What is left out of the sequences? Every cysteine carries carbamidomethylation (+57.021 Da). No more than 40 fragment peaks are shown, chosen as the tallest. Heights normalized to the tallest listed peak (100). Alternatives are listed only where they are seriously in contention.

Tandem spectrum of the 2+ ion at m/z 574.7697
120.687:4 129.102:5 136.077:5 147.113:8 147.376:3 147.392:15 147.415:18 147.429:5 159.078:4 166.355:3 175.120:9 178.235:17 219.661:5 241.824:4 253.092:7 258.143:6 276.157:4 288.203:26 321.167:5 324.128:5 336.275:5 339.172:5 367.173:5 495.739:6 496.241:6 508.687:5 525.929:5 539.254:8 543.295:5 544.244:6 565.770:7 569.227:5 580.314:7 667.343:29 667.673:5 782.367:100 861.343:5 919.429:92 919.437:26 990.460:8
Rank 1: ASAHDSYELR
Conf.: very high, 99%
Elemental formula: C48H73N15O18; Calculated monoisotopic mass: 1147.5258 Da; Precursor error: -0.8 ppm; Backbone bonds with an ion: 8 of 9; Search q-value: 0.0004; Observed mass: 1147.525 Da
Assigned peaks:
mz,ion
175.120,y1+
288.203,y2+
580.314,y4+
667.343,y5+
782.367,y6+
919.429,y7+
990.460,y8+
495.739,y8++
539.254,y9++
159.078,b2+
367.173,b4+
569.227,b6+
861.343,b8+
565.770,parent-H2O++
253.092,internal HD
136.077,imm. Y
496.241,y8++ 13C

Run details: Species in the dataset: Spodoptera frugiperda and Trichoplusia ni. Recorded for this sample: strain: High Five; material: cells; extract: tryptic peptides, high pH reversed-phase prefractionated; method: MaxQuant Andromeda peak list, HCD FTMS. Proteolysis: trypsin. Charge deconvolution was applied to those fragments whose charge was readable.